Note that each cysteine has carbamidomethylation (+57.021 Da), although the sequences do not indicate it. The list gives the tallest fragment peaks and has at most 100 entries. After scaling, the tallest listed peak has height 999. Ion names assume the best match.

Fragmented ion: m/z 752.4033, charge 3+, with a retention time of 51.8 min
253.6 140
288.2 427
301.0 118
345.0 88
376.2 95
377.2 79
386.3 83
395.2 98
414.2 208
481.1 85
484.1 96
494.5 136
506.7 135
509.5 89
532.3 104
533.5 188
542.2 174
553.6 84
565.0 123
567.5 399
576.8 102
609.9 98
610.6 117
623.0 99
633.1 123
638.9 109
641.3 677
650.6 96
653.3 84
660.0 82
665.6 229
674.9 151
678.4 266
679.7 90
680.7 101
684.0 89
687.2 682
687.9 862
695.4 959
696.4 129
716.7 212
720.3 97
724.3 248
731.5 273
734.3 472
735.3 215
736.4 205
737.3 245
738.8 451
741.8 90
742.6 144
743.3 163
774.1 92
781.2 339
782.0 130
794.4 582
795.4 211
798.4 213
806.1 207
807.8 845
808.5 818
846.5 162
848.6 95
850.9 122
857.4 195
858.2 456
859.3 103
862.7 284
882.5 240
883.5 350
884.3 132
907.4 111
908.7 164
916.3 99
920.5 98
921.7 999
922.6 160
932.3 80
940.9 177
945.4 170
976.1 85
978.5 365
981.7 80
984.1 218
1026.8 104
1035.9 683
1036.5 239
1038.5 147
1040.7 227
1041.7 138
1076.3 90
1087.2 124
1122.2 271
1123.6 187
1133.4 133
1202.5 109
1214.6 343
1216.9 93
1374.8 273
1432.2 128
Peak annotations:
288.2 y2
532.3 y4
695.4 y5
794.4 y6
907.4 y7
1036.5 y8
567.5 y9(2+)
638.9 y10(2+)
687.2 y11(2+)
807.8 y13(2+)
921.7 y15(2+)
978.5 y16(2+)
1035.9 y17(2+)
414.2 b4
542.2 b5
641.3 b6
882.5 b8
610.6 b11(2+)
674.9 b12(2+)
731.5 b13(2+)
781.2 b14(2+)
862.7 b15(2+)
696.4 y5 isotope
795.4 y6 isotope
Suggested sequence: NADLQVLKPE[Methyl]PELVYEDLR - 90%
PTMs: methylation on E10; Elemental formula: C101H163N25O33; Mass error: +1.6 ppm; Intensity explained: 41%; Bonds covered: 14 of 18; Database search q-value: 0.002; Source protein: Polymeric immunoglobulin receptor (PIGR, P01833); Residues: 232-250; Species: Homo sapiens

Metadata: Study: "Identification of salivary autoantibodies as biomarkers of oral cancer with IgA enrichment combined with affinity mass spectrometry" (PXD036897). The biological material was derived from Homo sapiens. The sample: run type: fraction series; strain: OECM-1 and SCC4 cell lysate (mixed); material: antigens immunoprecipitated with salivary IgA; treatment: pull-down with pooled salivary IgA (peptide M beads); extract: SDS-PAGE in-gel tryptic digest; fraction: gel slice 04. The digestion used trypsin. Spectra from LTQ Orbitrap XL, fragmentation method CID. Fragment tolerance: 0.5 m/z.